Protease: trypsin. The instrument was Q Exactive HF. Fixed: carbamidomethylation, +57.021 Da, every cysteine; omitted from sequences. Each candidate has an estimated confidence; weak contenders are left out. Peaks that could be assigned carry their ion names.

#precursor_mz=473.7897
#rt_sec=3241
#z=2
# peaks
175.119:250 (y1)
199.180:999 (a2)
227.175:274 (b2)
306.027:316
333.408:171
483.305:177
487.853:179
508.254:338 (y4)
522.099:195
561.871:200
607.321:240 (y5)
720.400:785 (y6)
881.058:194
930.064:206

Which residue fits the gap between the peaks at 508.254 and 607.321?
The separation is 99.067, consistent with valine (V) at residue mass 99.068.

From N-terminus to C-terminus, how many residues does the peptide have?
Residues: 8.

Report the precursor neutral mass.
945.565 Da, from (m/z − 1.00728) × 2.

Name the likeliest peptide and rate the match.
LILVGFER (confidence 99%)

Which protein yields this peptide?
Unconventional myosin-VIIb (MYO7B, Q6PIF6), residues 808 to 815.

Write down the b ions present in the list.
b2.